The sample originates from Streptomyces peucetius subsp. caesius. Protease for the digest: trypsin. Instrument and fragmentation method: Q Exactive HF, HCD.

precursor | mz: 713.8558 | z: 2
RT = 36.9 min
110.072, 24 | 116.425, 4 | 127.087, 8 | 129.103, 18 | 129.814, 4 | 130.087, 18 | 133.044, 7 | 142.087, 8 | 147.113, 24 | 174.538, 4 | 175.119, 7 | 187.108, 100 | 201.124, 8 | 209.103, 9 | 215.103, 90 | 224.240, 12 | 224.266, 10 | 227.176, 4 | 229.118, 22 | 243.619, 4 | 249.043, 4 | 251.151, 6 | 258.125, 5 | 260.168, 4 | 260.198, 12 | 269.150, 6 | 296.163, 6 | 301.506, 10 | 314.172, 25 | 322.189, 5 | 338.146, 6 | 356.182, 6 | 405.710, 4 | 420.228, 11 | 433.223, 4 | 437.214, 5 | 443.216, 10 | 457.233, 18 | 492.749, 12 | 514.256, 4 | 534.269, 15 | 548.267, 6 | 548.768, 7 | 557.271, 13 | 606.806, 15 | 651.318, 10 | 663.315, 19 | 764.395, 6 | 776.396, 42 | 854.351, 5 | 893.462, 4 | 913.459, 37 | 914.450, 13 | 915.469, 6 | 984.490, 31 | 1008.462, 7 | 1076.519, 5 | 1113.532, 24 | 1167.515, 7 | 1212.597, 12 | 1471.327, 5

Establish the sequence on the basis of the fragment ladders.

Charge 2+ and m/z 713.8558 put the neutral mass of the precursor at 1425.697 Da.

y ions: C-terminus first, starting mass water plus a proton (19.018):
y1 147.113: +128.095 = K
y2 260.198: +113.085 = L/I
y3 420.228: +160.030 = C(+57.02)
y4 534.269: +114.041 = N
y5 663.315: +129.046 = E
y6 776.396: +113.081 = L/I
y7 913.459: +137.063 = H
y8 984.490: +71.031 = A
y9 1113.532: +129.042 = E
y10 1212.597: +99.065 = V
From the last y ion to the whole peptide (MH+): 214.11 = a gap (could be D + V, in either order)

b ladder, starting at 1.007 for a proton, read from the N-terminus:
b2 215.103: +214.096 = a gap (could be D + V, in either order)
b3 314.172: +99.069 = V
b4 443.216: +129.044 = E
b5 514.256: +71.040 = A
b6 651.318: +137.062 = H
b7 764.395: +113.077 = L/I
b(n) 1167.515: +403.120 = a stretch of undetermined residues
Beyond the last b ion, up to the whole peptide (MH+, less water): 241.18 = a gap (could be K + L/I, in either order)

Sequence with mass gaps: [214.096]VEAHLENC[Carbamidomethyl]LK. L = Leu or Ile.

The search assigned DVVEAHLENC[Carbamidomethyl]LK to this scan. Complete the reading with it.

214.096: DV, 214.095 by calculation
Whole peptide: calculated 1425.692 Da, measured 1425.697.

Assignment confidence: secure
Peak identities: imm(H) at 110.072, y1-18 at 129.103, y1-17 at 130.087, imm(C(cam)) at 133.044, y1 at 147.113, a2 at 187.108, int(VE-28) at 201.124, int(AH) at 209.103, b2 at 215.103, int(VE) at 229.118, int(HL) at 251.151, y2 at 260.198, b3-18 at 296.163, b3 at 314.172, int(AHL) at 322.189, int(EAH) at 338.146, y3 at 420.228, int(VEAH) at 437.214, b4 at 443.216, y7(2+) at 457.233, y8(2+) at 492.749, b5 at 514.256, y4 at 534.269, y9-18(2+) at 548.267, y9-17(2+) at 548.768, y9(2+) at 557.271, y10(2+) at 606.806, b6 at 651.318, y5 at 663.315, b7 at 764.395, y6 at 776.396, y7 at 913.459, y8 at 984.490, y9 at 1113.532, b10 at 1167.515, y10 at 1212.597